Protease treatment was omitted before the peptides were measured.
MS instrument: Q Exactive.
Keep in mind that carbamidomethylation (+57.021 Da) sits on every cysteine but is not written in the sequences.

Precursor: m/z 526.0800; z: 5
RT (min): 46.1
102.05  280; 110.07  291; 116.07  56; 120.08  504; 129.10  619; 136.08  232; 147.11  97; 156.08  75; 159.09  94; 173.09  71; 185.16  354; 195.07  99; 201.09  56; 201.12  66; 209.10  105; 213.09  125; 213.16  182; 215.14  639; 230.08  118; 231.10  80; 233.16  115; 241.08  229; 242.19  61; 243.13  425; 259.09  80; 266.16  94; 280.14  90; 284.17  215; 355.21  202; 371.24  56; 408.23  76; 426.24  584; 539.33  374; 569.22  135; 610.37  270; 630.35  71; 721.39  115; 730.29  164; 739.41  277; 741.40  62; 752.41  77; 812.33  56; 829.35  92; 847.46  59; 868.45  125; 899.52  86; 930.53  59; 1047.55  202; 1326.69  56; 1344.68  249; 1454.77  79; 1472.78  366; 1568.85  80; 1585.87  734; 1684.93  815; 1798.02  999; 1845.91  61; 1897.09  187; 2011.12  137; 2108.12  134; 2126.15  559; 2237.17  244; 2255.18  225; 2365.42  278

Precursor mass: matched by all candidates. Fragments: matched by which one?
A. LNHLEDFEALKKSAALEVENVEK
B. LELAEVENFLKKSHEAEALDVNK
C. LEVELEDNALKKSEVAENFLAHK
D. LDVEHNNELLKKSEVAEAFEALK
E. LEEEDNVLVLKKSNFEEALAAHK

Candidate E, LEEEDNVLVLKKSNFEEALAAHK. Series b and y, matched ions: 1 for A, 2 for B, 5 for C, 1 for D and 22 for E.

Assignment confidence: confident
What each peak is: immonium E (102.05), immonium H (110.07), immonium F (120.08), y(1)-H2O+ (129.10), y(1)+ (147.11), internal-EA-CO (173.09), internal-VL-CO (185.16), internal-EA (201.09), internal-AH (209.10), internal-VL (213.16), a(2)+ (215.14), internal-DN (230.08), internal-EE-CO (231.10), internal-EE-H2O (241.08), internal-LK (242.19), b(2)+ (243.13), internal-EE (259.09), y(2)-H2O+ (266.16), internal-AAH (280.14), y(2)+ (284.17), y(3)+ (355.21), y(4)-H2O+ (408.23), y(4)+ (426.24), y(5)+ (539.33), y(6)+ (610.37), y(7)-H2O+ (721.39), b(6)+ (730.29), y(7)+ (739.41), y(20)+++ (752.41), b(7)-NH3+ (812.33), b(7)+ (829.35), y(8)+ (868.45), y(16)++ (899.52), y(12)-H2O+ (1326.69), y(12)+ (1344.68), y(13)-H2O+ (1454.77), y(13)+ (1472.78), y(14)-NH3+ (1568.85), y(14)+ (1585.87), y(15)+ (1684.93), y(16)+ (1798.02), y(17)+ (1897.09), y(18)+ (2011.12), y(19)-H2O+ (2108.12), y(19)+ (2126.15), y(20)-H2O+ (2237.17), y(20)+ (2255.18)